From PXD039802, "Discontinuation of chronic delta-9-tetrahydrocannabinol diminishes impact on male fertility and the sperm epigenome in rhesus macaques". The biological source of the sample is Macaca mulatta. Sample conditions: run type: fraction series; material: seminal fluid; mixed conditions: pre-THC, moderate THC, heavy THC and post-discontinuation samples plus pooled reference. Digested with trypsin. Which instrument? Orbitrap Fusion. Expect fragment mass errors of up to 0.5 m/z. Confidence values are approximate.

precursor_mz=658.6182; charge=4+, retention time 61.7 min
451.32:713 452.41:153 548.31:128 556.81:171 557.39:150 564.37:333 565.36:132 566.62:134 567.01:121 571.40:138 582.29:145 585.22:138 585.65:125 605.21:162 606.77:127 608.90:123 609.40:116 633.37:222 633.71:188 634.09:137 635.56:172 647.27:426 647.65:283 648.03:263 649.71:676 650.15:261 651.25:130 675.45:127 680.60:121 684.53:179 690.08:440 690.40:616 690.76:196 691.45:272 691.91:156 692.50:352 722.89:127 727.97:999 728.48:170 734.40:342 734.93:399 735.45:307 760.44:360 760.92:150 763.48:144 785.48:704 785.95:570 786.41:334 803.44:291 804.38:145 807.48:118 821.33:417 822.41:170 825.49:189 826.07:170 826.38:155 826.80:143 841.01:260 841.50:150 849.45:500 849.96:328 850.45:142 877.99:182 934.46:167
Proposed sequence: (+304.21)-ENADSLQTSLRPHADQLK(+304.21) (prob. 0.99)
Modified residues: a TMTpro tag on the N-terminus and a TMTpro tag on K18 | Chemical formula: C100[13C]14H189N29[15N]4O37 | Monoisotopic mass: 2630.4273 Da | Matched intensity: 31% | Bond coverage: 11 of 17 | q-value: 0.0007 | Observed mass: 2630.444 Da | Residues whose order the peaks leave open: E1-N2, A3-D4, S9-R11, P12-A14
Fragment ions: y_1 451.32, y_11++ 785.48, y_12++ 849.45, b_5 821.33, y_10++ 734.93, b_11++ 760.44, y_3 692.50, b_4 734.40, y_2 564.37, b_5 iso1 822.41, b_6 934.46, y_1 iso1 452.41, y_2 iso1 565.36, b_2 548.31, y_3-NH3 675.45, y_4 807.48